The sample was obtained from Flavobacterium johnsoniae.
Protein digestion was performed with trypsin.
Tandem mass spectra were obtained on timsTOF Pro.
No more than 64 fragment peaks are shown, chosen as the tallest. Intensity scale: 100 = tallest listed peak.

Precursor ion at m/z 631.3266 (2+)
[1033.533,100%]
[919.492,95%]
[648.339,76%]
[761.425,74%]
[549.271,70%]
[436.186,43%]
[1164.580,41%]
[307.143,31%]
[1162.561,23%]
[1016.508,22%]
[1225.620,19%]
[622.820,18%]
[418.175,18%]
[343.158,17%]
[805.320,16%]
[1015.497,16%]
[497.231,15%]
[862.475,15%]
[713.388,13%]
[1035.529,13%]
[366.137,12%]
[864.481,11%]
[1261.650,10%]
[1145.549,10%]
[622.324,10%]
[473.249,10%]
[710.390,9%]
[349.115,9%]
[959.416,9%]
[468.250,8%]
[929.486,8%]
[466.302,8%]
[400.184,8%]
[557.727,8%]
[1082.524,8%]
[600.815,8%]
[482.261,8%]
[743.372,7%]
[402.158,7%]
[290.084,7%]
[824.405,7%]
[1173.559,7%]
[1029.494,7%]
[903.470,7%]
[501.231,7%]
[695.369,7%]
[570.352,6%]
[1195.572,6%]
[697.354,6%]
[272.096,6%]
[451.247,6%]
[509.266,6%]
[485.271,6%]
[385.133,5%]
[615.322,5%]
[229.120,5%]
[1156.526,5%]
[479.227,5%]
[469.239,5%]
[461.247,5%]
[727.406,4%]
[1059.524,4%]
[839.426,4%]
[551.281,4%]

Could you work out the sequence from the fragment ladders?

The precursor is at m/z 631.3266, its charge is 2+, and its neutral mass is 1260.639 Da.

y series (read from the C-terminus; start 19.018, water plus a proton):
y2 307.143: +288.125 = possibly C(+57.02) + K
y3 436.186: +129.043 = E
y4 549.271: +113.085 = L/I
y5 648.339: +99.068 = V
y6 761.425: +113.086 = L/I
y7 862.475: +101.050 = T
y8 919.492: +57.017 = G
y9 1033.533: +114.041 = N
y10 1162.561: +129.028 = E
What remains between the final y ion and the whole peptide (MH+)? 99.08 = V

b ions, from the N-terminus, starting at a proton (1.007):
b2 229.120: +228.113 = possibly D + L/I, or E + V, or M + P
b3 343.158: +114.038 = N
b4 400.184: +57.026 = G
b5 501.231: +101.047 = T
b7 713.388: +212.157 = possibly L/I + V

Putting the steps together: VENGTLVLE[gap 288.125]. This is not a full sequence. Leu and Ile weigh the same, so both are written L.

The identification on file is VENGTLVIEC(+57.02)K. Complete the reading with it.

- C(+57.02)K: calculated 288.126, observed 288.125
The whole peptide comes to 1260.638 Da, against 1260.639 measured.

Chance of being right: 99%
Peak identities: b2 = 229.120, y2 = 307.143, b3 = 343.158, b4 = 400.184, y3-H2O = 418.175, y3 = 436.186, y8-H2O^2 = 451.247, b5 = 501.231, y4 = 549.271, precursor-H2O^2 = 622.324, precursor-NH3^2 = 622.820, y5 = 648.339, b7-H2O = 695.369, b7 = 713.388, y6 = 761.425, y7 = 862.475, y8 = 919.492, y9-NH3 = 1016.508, y9 = 1033.533, y10-NH3 = 1145.549, y10 = 1162.561, precursor = 1261.650